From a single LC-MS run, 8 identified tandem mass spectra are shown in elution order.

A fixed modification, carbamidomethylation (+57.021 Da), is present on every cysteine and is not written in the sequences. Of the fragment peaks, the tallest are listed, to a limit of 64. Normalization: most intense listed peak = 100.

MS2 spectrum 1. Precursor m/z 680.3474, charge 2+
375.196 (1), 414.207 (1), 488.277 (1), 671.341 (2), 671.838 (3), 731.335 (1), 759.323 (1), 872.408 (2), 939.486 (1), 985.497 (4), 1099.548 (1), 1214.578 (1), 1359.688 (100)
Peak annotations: prec at 1359.688, b8 at 985.497, prec-NH3(2+) at 671.838, prec-H2O(2+) at 671.341, b7 at 872.408, b6 at 759.323, y3 at 375.196, y4 at 488.277, b3 at 414.207, b9 at 1099.548
Plausible peptides:
* ERQESELINNK 90%
Backbone bonds with an ion: 5 of 10
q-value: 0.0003
Stretches of unproven order: E1-Q3, E4-E6, N10-K11

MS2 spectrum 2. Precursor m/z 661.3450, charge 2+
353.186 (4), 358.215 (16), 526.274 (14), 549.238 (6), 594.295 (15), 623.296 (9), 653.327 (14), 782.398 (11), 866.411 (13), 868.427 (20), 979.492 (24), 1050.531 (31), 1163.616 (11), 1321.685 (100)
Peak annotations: prec at 1321.685, y9 at 1050.531, y8 at 979.492, y7 at 866.411, y10 at 1163.616
Plausible peptides:
* SAIALQDQHPNK 90%
Backbone bonds with an ion: 4 of 11
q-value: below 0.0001
Stretches of unproven order: S1-A2, Q6-K12

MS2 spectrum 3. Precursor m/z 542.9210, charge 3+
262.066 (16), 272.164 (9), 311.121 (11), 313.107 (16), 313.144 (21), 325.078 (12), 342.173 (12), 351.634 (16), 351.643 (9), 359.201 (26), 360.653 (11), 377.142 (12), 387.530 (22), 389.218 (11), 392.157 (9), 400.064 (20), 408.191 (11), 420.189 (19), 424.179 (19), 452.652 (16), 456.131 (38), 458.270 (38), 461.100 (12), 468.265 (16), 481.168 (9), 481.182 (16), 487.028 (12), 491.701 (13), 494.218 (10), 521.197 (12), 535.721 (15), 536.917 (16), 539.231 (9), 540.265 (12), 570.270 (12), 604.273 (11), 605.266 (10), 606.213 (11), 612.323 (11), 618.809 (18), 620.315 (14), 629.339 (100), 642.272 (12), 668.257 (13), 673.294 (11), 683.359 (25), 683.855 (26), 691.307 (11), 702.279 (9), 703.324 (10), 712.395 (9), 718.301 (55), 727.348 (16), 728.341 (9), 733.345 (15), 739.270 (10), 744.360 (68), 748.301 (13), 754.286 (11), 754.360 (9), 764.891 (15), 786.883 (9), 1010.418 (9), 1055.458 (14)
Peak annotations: y6 at 629.339, y7 at 744.360, b6-H2O at 718.301, y4 at 458.270, y3 at 359.201, y7-NH3 at 727.348, prec-H2O(3+) at 536.917, b9 at 1055.458, y3-NH3 at 342.173, internal NFD at 377.142, b5-H2O at 604.273, b5-NH3 at 605.266, b4 at 494.218
Plausible peptides:
* YDKSQNFDGNVSPR 90%
Backbone bonds with an ion: 6 of 13
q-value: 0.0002
Stretches of unproven order: Y1-S4, Q5-F7, S12-R14

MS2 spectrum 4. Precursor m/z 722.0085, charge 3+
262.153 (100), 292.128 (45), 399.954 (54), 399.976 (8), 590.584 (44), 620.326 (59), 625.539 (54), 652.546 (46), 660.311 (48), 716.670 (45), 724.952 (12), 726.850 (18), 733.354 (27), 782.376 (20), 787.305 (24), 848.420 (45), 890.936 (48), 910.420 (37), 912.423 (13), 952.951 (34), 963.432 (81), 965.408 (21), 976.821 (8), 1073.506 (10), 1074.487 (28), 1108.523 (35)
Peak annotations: y2 at 262.153, b8 at 963.432, y7 at 910.420, b9-NH3 at 1074.487, b6 at 733.354, y6 at 782.376, y8 at 1073.506
Plausible peptides:
* RLEGYNDDKYQYLDESR 90%
Backbone bonds with an ion: 6 of 16
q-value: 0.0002
Stretches of unproven order: R1-N6, Y12-E15, S16-R17

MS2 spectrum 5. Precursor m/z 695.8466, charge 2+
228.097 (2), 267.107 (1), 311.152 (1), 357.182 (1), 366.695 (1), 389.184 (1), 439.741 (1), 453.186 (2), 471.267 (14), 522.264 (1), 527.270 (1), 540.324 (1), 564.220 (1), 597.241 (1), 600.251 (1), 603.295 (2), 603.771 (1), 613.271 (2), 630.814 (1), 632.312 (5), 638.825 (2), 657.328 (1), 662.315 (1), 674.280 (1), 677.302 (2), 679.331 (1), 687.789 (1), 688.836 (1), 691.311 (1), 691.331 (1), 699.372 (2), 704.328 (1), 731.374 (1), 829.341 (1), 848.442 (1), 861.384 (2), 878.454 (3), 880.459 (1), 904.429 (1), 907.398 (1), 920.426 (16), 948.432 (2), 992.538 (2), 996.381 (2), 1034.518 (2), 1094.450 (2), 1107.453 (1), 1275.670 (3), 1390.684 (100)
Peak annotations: prec at 1390.684, b7 at 920.426, y4 at 471.267, y10 at 1275.670, y6 at 699.372, y3-NH3 at 357.182
Plausible peptides:
* DRAYWLDPAQR 90%
Backbone bonds with an ion: 3 of 10
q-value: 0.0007
Stretches of unproven order: R2-W5, L6-D7, P8-R11

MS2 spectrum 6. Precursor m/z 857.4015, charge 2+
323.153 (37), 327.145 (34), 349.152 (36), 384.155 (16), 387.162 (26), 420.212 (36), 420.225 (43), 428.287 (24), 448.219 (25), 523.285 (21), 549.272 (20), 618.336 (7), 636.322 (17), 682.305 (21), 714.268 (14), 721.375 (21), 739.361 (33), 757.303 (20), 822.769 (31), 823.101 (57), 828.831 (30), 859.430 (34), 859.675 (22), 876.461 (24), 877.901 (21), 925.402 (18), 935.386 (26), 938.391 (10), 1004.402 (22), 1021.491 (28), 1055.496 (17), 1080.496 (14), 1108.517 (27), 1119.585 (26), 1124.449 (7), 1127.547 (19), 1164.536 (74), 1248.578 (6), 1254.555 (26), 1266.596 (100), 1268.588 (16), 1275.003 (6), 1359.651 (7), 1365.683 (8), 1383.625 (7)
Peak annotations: y12 at 1266.596, a4 at 420.225, b3 at 349.152, y9 at 1021.491, y10 at 1108.517, b12 at 1254.555, b4 at 448.219, b5 at 549.272, y13 at 1365.683, b13 at 1383.625, y12-H2O at 1248.578
Plausible peptides:
* GYQVTGSDDAIFEPSK 90%
Backbone bonds with an ion: 7 of 15
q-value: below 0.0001
Stretches of unproven order: G1-Q3, D8-F12, P14-K16

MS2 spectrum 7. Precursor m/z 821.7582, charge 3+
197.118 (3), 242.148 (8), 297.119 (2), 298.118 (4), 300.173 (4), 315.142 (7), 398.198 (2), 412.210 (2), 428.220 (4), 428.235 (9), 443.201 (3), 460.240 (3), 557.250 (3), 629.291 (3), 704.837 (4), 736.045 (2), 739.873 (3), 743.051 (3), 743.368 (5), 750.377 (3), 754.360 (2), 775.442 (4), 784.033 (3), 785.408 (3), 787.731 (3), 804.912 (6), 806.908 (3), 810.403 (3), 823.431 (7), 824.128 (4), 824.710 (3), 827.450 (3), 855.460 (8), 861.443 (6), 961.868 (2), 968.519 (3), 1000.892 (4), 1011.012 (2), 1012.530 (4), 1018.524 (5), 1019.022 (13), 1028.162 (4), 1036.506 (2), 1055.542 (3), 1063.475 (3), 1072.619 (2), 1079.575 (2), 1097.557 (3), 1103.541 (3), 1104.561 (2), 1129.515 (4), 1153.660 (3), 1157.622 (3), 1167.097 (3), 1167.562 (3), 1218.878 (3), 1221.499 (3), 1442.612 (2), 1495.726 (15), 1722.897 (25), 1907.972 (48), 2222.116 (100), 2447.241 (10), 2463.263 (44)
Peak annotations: y18 at 2222.116, y16 at 1907.972, prec at 2463.263, y13 at 1495.726, b3 at 428.235, b2 at 242.148, b6 at 855.460, y15(2+) at 861.443, y14(2+) at 804.912, y17(2+) at 1018.524, internal WL at 300.173, y19-NH3(2+) at 1167.097, y4 at 460.240, internal QWQ at 443.201, b7 at 968.519
Plausible peptides:
* LQWQWLLNSDTVYKVESPEK 90%
Backbone bonds with an ion: 7 of 19
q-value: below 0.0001
Stretches of unproven order: L1-Q2, N8-E16, S17-K20

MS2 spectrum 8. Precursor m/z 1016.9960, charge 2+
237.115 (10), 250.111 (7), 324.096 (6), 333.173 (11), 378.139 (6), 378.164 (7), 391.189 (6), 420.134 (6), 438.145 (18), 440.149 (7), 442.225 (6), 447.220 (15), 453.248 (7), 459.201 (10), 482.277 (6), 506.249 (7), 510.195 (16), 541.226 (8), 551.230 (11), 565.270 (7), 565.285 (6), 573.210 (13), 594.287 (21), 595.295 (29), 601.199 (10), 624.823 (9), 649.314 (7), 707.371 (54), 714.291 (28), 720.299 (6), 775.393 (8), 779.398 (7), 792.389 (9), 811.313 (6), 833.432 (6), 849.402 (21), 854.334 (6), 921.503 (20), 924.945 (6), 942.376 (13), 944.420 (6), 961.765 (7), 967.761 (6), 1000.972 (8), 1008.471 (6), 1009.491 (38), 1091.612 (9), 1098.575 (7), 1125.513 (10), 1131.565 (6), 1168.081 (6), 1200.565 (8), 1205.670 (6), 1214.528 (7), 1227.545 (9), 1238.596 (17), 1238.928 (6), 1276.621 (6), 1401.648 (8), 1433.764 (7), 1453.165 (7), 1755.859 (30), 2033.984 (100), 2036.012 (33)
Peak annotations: y6 at 707.371, y15 at 1755.859, b5 at 714.291, y5 at 594.287, y8 at 921.503, b3 at 438.145, y4 at 447.220, b7 at 942.376, a4 at 573.210, internal CYLN at 551.230, y3 at 333.173, b4 at 601.199, y10 at 1091.612, b3-H2O at 420.134, prec-NH3(2+) at 1008.471, b6-NH3 at 811.313, y11 at 1205.670
Plausible peptides:
* NYCYLNNGLTIIFNGEK 99%
Backbone bonds with an ion: 11 of 16
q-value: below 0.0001
Stretches of unproven order: N1-Y2, G8-L9, T10-I11, G15-K17

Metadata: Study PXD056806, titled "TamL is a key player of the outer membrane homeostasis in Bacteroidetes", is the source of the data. Sample organism: Flavobacterium johnsoniae. Sample details: medium: CYE medium. The digest was prepared with trypsin. Mass spectrometer used: timsTOF Pro.